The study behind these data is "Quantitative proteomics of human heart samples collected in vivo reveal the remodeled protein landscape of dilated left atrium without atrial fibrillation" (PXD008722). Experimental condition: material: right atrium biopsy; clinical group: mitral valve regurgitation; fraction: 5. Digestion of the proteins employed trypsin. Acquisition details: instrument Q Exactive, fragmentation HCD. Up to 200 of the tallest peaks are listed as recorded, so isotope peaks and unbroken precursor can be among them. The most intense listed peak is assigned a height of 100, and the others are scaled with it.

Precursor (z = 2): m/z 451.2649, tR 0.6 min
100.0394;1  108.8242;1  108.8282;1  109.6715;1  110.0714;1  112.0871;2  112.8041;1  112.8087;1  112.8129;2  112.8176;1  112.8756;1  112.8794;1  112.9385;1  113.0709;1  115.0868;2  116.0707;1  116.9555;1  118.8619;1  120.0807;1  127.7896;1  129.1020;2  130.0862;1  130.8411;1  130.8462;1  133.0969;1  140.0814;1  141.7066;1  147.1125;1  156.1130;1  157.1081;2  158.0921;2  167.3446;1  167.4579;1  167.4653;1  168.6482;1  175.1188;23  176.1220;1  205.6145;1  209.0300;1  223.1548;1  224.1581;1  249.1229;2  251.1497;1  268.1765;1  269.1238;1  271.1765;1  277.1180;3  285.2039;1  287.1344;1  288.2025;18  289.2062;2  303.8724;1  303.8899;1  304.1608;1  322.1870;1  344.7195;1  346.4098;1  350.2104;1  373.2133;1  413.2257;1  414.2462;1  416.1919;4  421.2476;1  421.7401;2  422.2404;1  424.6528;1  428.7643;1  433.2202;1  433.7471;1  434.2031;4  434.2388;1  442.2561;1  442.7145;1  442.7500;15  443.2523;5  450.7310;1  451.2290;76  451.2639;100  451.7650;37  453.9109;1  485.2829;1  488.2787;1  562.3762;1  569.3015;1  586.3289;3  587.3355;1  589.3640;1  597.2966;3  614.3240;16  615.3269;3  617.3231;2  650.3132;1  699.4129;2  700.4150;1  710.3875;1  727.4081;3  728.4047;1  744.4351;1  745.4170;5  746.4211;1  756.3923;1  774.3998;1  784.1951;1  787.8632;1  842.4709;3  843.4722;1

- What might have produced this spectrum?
  RKEAELR
Match confidence: 99%
Other possibilities: nothing close

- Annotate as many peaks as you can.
  175.1188 [y1], 288.2025 [y2], 488.2787 [y4], 617.3231 [y5], 745.4170 [y6], 373.2133 [y6^2], 285.2039 [b2], 414.2462 [b3], 485.2829 [b4], 614.3240 [b5], 727.4081 [b6], 157.1081 [y1-H2O], 158.0921 [y1-NH3], 271.1765 [y2-NH3], 268.1765 [b2-NH3], 597.2966 [b5-NH3], 710.3875 [b6-NH3], 586.3289 [a5], 699.4129 [a6], 442.2561 [precursor-H2O^2], 442.7500 [precursor-NH3^2], 451.2639 [precursor^2], 112.0871 [immonium R-NH3], 176.1220 [y1 13C], 289.2062 [y2 13C], 443.2523 [precursor-NH3^2 13C], 451.7650 [precursor^2 13C], 587.3355 [a5 13C], 615.3269 [b5 13C], 700.4150 [a6 13C], 728.4047 [b6 13C], 746.4211 [y6 13C]

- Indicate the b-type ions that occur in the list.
  b2, b3, b4, b5 and b6.

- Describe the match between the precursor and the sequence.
  The error is +1.3 ppm, given a calculated m/z of 451.2643.

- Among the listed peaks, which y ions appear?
  y1, y2, y4, y5 and y6.

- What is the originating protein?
  Long-chain-fatty-acid--CoA ligase 1 (ACSL1, P33121), residues 396 to 402; number of other genes with the same peptide: 1.